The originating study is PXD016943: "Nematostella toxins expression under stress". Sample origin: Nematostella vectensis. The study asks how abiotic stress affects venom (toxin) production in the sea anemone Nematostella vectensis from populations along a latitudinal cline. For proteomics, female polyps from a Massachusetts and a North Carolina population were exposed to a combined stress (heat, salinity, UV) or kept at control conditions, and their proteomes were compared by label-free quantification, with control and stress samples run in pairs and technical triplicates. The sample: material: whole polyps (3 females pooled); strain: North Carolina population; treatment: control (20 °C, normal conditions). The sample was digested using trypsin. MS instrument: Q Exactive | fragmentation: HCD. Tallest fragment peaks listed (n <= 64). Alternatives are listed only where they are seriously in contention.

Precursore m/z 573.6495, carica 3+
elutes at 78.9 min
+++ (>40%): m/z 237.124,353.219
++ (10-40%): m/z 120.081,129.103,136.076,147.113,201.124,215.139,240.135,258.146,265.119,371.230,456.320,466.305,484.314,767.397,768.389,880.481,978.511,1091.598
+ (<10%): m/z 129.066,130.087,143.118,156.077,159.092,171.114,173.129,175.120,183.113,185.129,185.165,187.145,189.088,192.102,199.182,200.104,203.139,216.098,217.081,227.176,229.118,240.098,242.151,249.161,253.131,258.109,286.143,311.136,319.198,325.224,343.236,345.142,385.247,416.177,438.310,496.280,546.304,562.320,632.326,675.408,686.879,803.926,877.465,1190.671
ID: ISEQAVITSDIKDATK (confidence 99%)
Mods: none
Precursor error: +9.8 ppm
Share of listed intensity explained: 20%
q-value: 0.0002
Organism: Nematostella vectensis
Identified fragments: [(147.113, "y1"), (319.198, "y3"), (562.320, "y5"), (675.408, "y6"), (877.465, "y8"), (978.511, "y9"), (1091.598, "y10"), (546.304, "y10(2+)"), (1190.671, "y11"), (201.124, "b2"), (129.103, "y1-18"), (130.087, "y1-17"), (686.879, "y13-17(2+)"), (183.113, "b2-18"), (173.129, "a2")]